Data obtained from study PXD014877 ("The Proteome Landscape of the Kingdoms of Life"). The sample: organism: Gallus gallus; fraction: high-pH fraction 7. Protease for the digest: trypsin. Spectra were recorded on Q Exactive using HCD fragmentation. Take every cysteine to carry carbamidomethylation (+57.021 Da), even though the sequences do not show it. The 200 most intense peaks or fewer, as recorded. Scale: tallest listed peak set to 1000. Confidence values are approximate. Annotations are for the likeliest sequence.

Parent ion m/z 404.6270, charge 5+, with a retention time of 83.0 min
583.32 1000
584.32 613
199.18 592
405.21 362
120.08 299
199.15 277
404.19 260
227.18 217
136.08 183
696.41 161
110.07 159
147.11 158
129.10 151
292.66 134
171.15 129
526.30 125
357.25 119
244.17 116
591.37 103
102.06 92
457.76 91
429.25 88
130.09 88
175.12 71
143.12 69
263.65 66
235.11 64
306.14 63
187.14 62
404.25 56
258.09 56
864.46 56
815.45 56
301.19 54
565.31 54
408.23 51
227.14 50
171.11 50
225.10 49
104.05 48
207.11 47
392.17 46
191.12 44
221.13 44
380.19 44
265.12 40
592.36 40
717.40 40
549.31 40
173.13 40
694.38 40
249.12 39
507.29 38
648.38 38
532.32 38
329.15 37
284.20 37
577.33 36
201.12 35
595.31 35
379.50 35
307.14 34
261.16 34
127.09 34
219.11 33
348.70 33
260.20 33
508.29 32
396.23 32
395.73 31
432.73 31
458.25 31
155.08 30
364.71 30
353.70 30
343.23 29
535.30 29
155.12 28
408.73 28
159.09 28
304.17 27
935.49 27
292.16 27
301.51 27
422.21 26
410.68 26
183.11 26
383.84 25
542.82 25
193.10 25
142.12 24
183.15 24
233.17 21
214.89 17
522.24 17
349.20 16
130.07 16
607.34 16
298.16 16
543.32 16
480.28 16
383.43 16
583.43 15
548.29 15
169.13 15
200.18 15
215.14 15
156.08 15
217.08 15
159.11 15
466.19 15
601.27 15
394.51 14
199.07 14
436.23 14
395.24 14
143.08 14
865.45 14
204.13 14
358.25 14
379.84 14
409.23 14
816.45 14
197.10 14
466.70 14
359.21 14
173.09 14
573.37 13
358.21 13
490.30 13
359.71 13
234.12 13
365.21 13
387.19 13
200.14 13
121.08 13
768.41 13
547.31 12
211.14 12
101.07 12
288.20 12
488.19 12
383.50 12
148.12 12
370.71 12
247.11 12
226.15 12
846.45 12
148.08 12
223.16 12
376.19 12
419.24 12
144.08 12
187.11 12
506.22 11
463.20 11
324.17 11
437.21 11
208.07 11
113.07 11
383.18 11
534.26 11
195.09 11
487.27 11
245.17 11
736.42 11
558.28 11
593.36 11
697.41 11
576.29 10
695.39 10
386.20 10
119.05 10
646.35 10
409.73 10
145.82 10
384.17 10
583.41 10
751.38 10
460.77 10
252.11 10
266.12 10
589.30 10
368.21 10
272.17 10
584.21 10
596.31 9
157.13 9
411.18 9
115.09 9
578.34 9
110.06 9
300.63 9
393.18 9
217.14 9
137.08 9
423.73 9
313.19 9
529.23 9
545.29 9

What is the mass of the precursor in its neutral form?
First m/z − 1.00728, then × 5: 2018.099 Da.

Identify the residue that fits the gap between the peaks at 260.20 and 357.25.
Subtraction gives 97.05, which matches the residue mass of proline (P) (97.05).

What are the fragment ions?
- 147.11: y1 +K
- 260.20: y2 +L
- 357.25: y3 +P
- 591.37: y5 +PH
- 364.71: y6^2 +H
- 815.45: y7 +S
- 408.23: y7^2
- 457.76: y8^2 +V
- 507.29: y9^2 +V
- 542.82: y10^2 +A
- 227.18: b2 +LL
- 284.20: b3 +G
- 549.31: b6 +HGA
- 648.38: b7 +V
- 368.21: b8^2 +S
- 864.46: b9 +E
- 432.73: b9^2
- 935.49: b10 +A
- 646.35: b14^2
- 129.10: y1-H2O
- 130.09: y1-NH3
- 717.40: b8-H2O
- 359.21: b8-H2O^2
- 846.45: b9-H2O
- 423.73: b9-H2O^2
- 199.18: a2
- 252.11: internal-GHG
- 266.12: internal-HGA
- 324.17: internal-VSH
- 102.06: imm. E
- 110.07: imm. H
- 148.12: y1 13C
- 200.18: a2 13C
- 358.25: y3 13C
- 365.21: y6^2 13C
- 408.73: y7^2 13C
- 816.45: y7 13C

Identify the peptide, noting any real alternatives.
LLGHGAVSEAAVVSHPHPLK [confident]

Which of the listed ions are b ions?
b2, b3, b6, b7, b8, b9, b10 and b14.